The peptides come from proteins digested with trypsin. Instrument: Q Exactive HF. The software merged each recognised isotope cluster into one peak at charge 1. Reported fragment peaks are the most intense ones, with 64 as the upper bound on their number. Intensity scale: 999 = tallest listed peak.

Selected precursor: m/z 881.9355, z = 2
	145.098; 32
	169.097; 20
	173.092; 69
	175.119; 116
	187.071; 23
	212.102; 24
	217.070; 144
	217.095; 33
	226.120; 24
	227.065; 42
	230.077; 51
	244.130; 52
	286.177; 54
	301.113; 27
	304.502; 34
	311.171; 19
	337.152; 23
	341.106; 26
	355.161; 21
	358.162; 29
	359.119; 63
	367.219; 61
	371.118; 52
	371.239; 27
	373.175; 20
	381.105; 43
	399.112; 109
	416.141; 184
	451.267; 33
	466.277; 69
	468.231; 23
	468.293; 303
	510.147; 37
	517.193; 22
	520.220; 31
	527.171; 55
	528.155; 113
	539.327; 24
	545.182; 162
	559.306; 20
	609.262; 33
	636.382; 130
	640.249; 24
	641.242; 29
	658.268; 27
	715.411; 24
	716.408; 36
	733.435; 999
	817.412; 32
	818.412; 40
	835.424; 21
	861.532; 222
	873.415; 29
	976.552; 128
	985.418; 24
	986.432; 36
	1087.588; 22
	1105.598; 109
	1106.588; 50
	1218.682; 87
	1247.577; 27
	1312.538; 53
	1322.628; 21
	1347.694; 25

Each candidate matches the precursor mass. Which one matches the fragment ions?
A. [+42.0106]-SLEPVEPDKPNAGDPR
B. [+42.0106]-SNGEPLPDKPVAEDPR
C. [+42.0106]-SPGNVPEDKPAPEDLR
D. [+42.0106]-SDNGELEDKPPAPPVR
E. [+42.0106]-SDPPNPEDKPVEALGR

D, namely [+42.0106]-SDNGELEDKPPAPPVR. Matched b and y fragment ions: 2 for A, 3 for B, 2 for C, 15 for D and 2 for E.

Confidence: 99%
Matched peaks: 733.435 (y7), 468.293 (y4), 861.532 (y8), 416.141 (b4), 545.182 (b5), 636.382 (y6), 976.552 (y9), 175.119 (y1), 528.155 (b5-NH3), 1105.598 (y10), 399.112 (b4-NH3), 1218.682 (y11), 359.119 (b3), 527.171 (b5-H2O), 244.130 (internal DK), 230.077 (internal DN), 227.065 (b2-H2O), 716.408 (y7-NH3), 451.267 (y4-NH3), 817.412 (y15^2+), 873.415 (parent-NH3^2+), 641.242 (b6-NH3), 358.162 (internal LED), 658.268 (b6), 371.239 (y3), 301.113 (internal NGE), 341.106 (b3-H2O), 539.327 (y5), 187.071 (internal GE), 1087.588 (y10-H2O), 169.097 (internal PA)